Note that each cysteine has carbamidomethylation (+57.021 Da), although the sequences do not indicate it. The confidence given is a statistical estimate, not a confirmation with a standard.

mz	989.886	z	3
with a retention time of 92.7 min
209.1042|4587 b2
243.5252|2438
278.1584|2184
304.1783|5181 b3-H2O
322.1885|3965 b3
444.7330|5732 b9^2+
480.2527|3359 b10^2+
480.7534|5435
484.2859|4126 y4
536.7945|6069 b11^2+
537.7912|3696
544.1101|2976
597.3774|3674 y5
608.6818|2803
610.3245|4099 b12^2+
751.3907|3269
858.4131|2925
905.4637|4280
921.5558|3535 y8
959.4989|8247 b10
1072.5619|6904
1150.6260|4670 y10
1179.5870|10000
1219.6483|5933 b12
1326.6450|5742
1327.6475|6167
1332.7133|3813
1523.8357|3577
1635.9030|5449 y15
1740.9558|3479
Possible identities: {"HALPATPAEAIFILTASIDNPNLIHSLK": "90%"}
Mods: none
Bond coverage: 11 of 27
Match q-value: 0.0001

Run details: Enzymatic digestion was performed using trypsin. Frag. method: HCD.